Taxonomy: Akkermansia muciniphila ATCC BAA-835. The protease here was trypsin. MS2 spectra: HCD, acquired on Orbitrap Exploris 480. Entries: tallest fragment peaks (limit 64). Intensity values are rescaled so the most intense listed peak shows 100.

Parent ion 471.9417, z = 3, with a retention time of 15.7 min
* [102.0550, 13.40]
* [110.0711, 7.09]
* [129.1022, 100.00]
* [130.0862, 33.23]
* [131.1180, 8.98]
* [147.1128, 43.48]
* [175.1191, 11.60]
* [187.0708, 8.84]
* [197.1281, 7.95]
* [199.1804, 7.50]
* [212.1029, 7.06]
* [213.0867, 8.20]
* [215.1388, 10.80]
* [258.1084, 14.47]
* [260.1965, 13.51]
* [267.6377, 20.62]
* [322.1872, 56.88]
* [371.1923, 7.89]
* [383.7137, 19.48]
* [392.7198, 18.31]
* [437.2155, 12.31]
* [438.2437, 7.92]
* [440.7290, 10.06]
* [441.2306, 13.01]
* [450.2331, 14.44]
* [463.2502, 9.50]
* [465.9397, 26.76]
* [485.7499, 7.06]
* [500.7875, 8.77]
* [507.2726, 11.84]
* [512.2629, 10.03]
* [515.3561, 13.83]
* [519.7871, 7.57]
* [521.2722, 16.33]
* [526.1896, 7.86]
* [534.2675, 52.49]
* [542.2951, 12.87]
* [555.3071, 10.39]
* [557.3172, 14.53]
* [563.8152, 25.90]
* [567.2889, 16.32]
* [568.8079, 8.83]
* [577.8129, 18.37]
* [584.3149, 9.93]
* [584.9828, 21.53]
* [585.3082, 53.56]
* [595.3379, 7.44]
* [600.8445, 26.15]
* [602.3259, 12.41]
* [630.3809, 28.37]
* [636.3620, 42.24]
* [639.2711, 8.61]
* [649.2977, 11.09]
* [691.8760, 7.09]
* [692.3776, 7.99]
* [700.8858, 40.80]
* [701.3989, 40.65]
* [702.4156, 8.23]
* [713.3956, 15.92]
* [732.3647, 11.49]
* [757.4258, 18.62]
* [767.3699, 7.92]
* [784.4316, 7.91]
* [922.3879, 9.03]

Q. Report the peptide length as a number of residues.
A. 13 residues in total.

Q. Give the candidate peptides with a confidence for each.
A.
  EGRIEKADAALLK [confident, 99%]

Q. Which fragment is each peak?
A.
mz,ion
147.1128,y1 +K
260.1965,y2 +L
515.3561,y5 +AAL
630.3809,y6 +D
187.0708,b2 +EG
713.3956,b6
784.4316,b7 +A
392.7198,b7++
450.2331,b8++ +D
485.7499,b9++ +A
521.2722,b10++ +A
577.8129,b11++ +L
129.1022,y1-H2O
130.0862,y1-NH3
438.2437,b4-H2O
567.2889,b5-H2O
383.7137,b7-H2O++
441.2306,b8-H2O++
512.2629,b10-H2O++
568.8079,b11-H2O++
102.0550,a1
465.9397,parent-H2O+++
258.1084,internal ADA
371.1923,internal DAAL
Probable co-eluting peptide: LKLHDSADPDFR (3+, m/z 471.91): y1 175.1191, y2 322.1872, y3 437.2155, y4 534.2675, y5 649.2977, y8 922.3879